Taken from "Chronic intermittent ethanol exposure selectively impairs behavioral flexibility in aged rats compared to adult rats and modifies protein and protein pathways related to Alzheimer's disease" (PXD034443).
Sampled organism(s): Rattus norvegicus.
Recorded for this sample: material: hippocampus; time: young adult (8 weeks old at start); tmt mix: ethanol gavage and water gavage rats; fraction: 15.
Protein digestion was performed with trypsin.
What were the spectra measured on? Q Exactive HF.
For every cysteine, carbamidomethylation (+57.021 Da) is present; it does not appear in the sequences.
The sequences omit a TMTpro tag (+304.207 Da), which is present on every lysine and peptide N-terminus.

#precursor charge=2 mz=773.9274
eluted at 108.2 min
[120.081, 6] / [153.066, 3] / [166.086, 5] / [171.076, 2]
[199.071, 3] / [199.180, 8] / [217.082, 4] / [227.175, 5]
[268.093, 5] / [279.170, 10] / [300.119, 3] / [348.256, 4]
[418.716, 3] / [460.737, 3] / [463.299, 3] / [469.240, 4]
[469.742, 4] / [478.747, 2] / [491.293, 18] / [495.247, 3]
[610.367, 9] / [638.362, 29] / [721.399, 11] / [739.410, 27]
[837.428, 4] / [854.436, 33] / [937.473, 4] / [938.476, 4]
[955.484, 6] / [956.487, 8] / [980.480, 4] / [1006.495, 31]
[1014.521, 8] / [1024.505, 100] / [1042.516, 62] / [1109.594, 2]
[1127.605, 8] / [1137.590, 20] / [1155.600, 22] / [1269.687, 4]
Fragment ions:
y1 +F 166.086
y2 +L 279.170
b1 +W 491.293
b2 +F 638.362
b3 +T 739.410
b4 +D 854.436
b5 +T 955.484
b6 +S 1042.516
b7 +I 1155.600
b3-H2O 721.399
b5-H2O 937.473
b6-H2O 1024.505
b7-H2O 1137.590
a1 463.299
a2 610.367
a6 1014.521
a7 1127.605
int TD-H2O 199.071
int II-CO 199.180
int TD 217.082
int II 227.175
imm(F) 120.081
b5-H2O 13C 938.476
First choice: WFTDTSIILF, probability 99%
Formula: C70[13C]7H112N12[15N]2O19
Monoisotopic mass: 1545.8404 Da
Precursor error: -0.1 ppm
Cleavages seen: 9 of 9
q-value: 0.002
Residues the ladder does not order: none